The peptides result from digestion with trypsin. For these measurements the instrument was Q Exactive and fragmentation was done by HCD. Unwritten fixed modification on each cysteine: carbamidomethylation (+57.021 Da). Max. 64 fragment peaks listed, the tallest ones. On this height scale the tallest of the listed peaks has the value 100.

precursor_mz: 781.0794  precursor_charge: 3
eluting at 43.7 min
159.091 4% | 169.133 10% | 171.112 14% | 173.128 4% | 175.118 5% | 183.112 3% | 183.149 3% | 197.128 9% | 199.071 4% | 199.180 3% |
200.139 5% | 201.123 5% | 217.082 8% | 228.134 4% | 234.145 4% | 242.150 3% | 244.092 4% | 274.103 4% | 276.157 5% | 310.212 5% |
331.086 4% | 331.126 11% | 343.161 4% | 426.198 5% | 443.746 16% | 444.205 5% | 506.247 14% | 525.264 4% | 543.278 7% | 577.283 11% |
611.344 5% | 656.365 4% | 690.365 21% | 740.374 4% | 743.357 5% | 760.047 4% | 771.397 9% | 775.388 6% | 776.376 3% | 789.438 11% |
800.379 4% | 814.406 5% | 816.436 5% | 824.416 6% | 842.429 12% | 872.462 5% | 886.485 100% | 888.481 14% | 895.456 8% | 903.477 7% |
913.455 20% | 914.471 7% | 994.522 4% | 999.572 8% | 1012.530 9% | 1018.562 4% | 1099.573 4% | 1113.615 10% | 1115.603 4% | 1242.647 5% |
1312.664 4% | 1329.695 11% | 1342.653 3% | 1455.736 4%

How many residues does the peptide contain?
Number of residues: 23.

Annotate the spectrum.
886.49 → y8
690.37 → y6
913.46 → b10
443.75 → y8 2+
171.11 → b2
506.25 → y4
842.43 → b9
577.28 → y5
331.13 → int(SEN)
789.44 → y7
1329.70 → y12
1113.62 → y10
169.13 → int(PV-CO)
1012.53 → b11
197.13 → int(PV)
771.40 → b8
217.08 → int(DT)
999.57 → y9
895.46 → b10-H2O
543.28 → b6
775.39 → precursor-NH3 3+
824.42 → b9-H2O
200.14 → a3
1242.65 → y11
444.21 → b5
426.20 → b5-H2O
201.12 → int(TV)
310.21 → int(LPV)
611.34 → int(PVLATE)
276.16 → y2
244.09 → int(EN)
994.52 → b11-H2O
228.13 → b3
199.07 → int(DT-H2O)
173.13 → int(TV-CO)
525.26 → b6-H2O
1099.57 → b12
656.37 → b7
343.16 → b4
274.10 → int(GDT)
1455.74 → b15
1312.66 → y12-NH3
1342.65 → b14
242.15 → int(AAV)
183.11 → int(TV-H2O)

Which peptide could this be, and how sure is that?
AVGDTVLDAAVSENLPVLATEEK 0.99

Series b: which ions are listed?
b2, b3, b4, b5, b6, b7, b8, b9, b10, b11, b12, b14 and b15.

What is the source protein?
UPF0603 protein At1g54780, chloroplastic (LOC104223792, A0A1U7W4S0, Nicotiana sylvestris), residues 200 to 222 (shared; other genes: 1).